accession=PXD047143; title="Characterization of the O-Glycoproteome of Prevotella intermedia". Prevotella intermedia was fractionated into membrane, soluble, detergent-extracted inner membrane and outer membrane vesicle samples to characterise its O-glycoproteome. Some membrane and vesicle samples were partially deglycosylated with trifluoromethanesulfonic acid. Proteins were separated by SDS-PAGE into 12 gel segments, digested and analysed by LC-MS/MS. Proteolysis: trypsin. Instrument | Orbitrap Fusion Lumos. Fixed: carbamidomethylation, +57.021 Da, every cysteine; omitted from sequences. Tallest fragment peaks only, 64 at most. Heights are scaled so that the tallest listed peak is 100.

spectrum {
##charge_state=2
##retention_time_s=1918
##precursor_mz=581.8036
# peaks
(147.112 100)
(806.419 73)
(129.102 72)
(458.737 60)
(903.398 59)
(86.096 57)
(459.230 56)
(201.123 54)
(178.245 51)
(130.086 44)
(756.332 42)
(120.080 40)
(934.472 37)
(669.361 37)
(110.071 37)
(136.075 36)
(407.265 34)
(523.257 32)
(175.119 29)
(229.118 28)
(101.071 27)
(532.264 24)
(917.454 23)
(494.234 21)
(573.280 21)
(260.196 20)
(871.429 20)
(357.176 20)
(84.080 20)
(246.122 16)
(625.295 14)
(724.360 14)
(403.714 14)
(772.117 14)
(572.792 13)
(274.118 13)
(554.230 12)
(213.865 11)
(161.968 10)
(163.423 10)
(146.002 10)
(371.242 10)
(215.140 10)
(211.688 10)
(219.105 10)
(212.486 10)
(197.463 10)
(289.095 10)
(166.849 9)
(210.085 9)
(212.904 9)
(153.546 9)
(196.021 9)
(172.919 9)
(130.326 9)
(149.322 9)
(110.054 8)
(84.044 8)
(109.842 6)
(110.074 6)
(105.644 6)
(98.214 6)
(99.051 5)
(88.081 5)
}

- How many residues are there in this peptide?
  The peptide is 9 residues long.

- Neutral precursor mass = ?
  The neutral mass is 1161.593 Da, from (m/z − 1.00728) × 2.

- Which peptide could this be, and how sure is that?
  VEQHFDFIK - 0.90

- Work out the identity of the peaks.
  84.044 is imm. E-H2O, 84.080 is imm. K-NH3, 86.096 is imm. L/I, 101.071 is imm. Q, 110.071 is imm. H, 120.080 is imm. F, 129.102 is y1-H2O, 130.086 is y1-NH3, 147.112 is y1, 201.123 is a2, 229.118 is b2, 260.196 is y2, 357.176 is b3, 403.714 is y6^2, 407.265 is y3, 458.737 is y7-H2O^2, 459.230 is y7-NH3^2, 494.234 is b4, 523.257 is y8-H2O^2, 532.264 is y8^2, 572.792 is precursor-H2O^2, 573.280 is precursor-NH3^2, 669.361 is y5, 756.332 is b6, 806.419 is y6, 903.398 is b7, 917.454 is y7-NH3, 934.472 is y7

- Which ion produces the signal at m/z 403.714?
  What appears at m/z 403.714 is y6^2, namely the last 6 residues (HFDFIK), charge 2+.

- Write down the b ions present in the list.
  b2, b3, b4, b6 and b7.